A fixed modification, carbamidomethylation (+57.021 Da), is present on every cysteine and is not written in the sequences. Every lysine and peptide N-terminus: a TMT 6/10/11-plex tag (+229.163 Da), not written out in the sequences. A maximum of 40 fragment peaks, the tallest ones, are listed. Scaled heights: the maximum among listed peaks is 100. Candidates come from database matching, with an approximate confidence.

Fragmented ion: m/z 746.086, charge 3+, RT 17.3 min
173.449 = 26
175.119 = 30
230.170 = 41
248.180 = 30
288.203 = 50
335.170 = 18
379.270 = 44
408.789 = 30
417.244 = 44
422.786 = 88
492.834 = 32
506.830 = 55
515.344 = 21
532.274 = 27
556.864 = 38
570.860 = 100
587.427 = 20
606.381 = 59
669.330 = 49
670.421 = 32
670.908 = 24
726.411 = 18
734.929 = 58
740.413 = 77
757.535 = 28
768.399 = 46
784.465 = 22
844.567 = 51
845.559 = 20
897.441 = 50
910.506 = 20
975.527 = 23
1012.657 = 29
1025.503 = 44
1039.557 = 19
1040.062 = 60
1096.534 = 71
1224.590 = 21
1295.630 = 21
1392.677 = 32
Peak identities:
- 175.119: y1
- 288.203: y2
- 417.244: y3
- 532.274: y4
- 669.330: y5
- 335.170: y5²⁺
- 768.399: y6
- 897.441: y7
- 1025.503: y8
- 1096.534: y9
- 1224.590: y10
- 1295.630: y11
- 1392.677: y12
- 587.427: b1
- 757.535: b3
- 379.270: b3²⁺
- 844.567: b4
- 422.786: b4²⁺
- 1012.657: b6
- 506.830: b6²⁺
- 570.860: b7²⁺
- 606.381: b8²⁺
- 734.929: b10²⁺
- 784.465: b11²⁺
- 910.506: b13²⁺
- 726.411: b10-NH3²⁺
- 740.413: parent-NH3³⁺
- 230.170: cleaved tag
First choice: KVASPAQAQEVHDELR
Estimated probability: 99%
Modifications: only the fixed ones; Chemical formula: C91[13C]8H164N26[15N]2O30; Bonds covered: 14 of 15; Residues the ladder does not order: V2-A3

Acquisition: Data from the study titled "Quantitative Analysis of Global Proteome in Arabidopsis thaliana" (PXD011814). Organism(s): Arabidopsis thaliana. Sample details: material: seedling. The enzyme used for digestion was trypsin. The mass spectrometer used was Q Exactive, with HCD as the fragmentation method.